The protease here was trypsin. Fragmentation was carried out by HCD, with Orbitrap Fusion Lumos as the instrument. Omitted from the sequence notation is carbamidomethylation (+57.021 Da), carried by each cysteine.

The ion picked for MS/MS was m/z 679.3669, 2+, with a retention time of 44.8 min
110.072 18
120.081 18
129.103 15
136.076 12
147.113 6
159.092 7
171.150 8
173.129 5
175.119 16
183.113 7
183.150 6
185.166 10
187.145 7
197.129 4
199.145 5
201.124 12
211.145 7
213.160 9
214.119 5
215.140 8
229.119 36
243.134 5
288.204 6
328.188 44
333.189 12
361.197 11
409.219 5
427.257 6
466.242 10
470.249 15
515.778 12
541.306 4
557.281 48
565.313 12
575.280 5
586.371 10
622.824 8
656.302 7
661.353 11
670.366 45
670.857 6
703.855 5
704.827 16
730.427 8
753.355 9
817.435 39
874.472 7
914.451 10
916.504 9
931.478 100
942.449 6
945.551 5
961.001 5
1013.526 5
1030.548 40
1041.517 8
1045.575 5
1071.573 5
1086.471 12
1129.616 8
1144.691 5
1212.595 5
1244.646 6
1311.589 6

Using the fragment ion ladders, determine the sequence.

The precursor sits at m/z 679.3669 with charge 2+, so the neutral mass is 1356.719 Da.

Reading from the C-terminal end, the y series starts at water plus a proton (19.018):
y1 175.119: +156.101 = R
y3 333.189: +158.070 = a gap consistent with A + S, or G + T
y4 470.249: +137.060 = H
y5 557.281: +87.032 = S
y6 670.366: +113.085 = L/I
y7 817.435: +147.069 = F
y8 931.478: +114.043 = N
y9 1030.548: +99.070 = V
y10 1129.616: +99.068 = V
y11 1244.646: +115.030 = D
MH+ minus the last y ion: 113.08 = L/I

b series read N-terminus first; origin at a proton (1.007):
b2 229.119: +228.112 = a gap consistent with D + L/I, or E + V, or M + P
b3 328.188: +99.069 = V
b4 427.257: +99.069 = V
b5 541.306: +114.049 = N

Together the steps give LDVVNFLSH[158.070 Da]R, with each open stretch written as its mass. L stands for leucine or isoleucine, which have the same mass.

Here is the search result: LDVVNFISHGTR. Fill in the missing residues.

GT accounts for the 158.070 gap (calc. 158.069).
Its calculated mass is 1356.715 Da, and the precursor gives 1356.719.

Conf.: very high
Labelled peaks:
110.072 → Imm-H
120.081 → Imm-F
171.150 → internal VV-CO
175.119 → y1
199.145 → internal VV
201.124 → a2
214.119 → internal VN
229.119 → b2
328.188 → b3
333.189 → y3
409.219 → y7(2+)
427.257 → b4
466.242 → y8(2+)
470.249 → y4
515.778 → y9(2+)
541.306 → b5
557.281 → y5
565.313 → y10(2+)
622.824 → y11(2+)
670.366 → y6
670.857 → precursor-NH3(2+)
817.435 → y7
914.451 → y8-NH3
931.478 → y8
1013.526 → y9-NH3
1030.548 → y9
1129.616 → y10
1244.646 → y11